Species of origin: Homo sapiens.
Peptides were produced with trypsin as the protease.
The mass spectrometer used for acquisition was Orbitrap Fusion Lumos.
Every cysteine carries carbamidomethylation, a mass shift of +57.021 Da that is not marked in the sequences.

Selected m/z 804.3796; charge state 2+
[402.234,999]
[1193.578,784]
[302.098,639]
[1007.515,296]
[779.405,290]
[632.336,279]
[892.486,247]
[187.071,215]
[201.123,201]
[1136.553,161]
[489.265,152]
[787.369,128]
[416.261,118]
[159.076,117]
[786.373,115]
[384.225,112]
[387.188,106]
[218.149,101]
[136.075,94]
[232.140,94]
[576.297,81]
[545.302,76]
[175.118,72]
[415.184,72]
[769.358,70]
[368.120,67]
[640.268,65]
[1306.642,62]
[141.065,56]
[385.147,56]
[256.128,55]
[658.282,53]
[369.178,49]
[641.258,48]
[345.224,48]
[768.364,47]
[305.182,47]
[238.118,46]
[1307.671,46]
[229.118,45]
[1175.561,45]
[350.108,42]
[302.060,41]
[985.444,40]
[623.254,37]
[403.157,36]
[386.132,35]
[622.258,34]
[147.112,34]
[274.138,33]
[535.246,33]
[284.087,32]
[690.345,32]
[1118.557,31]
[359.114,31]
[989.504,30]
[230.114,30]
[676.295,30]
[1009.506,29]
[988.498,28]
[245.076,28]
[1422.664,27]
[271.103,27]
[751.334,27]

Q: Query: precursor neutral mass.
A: By the relation M = (m/z − 1.00728) × 2, M is 1606.745 Da.

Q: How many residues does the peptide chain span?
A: Length: 15 residues.

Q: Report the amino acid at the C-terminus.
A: Arginine, i.e. R.

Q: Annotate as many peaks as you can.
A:
* 175.118 = y1
* 232.140 = y2
* 345.224 = y3
* 416.261 = y4
* 545.302 = y5
* 632.336 = y6
* 779.405 = y7
* 892.486 = y8
* 1007.515 = y9
* 1136.553 = y10
* 1193.578 = y11
* 187.071 = b2
* 302.098 = b3
* 415.184 = b4
* 989.504 = y9-H2O
* 1118.557 = y10-H2O
* 1175.561 = y11-H2O
* 284.087 = b3-H2O
* 159.076 = a2
* 387.188 = a4
* 201.123 = internal-DI-CO
* 229.118 = internal-DI
* 245.076 = internal-ED

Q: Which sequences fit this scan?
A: GEDIGEDLFSEALGR (prob. 99%)

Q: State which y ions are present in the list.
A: y1, y2, y3, y4, y5, y6, y7, y8, y9, y10 and y11.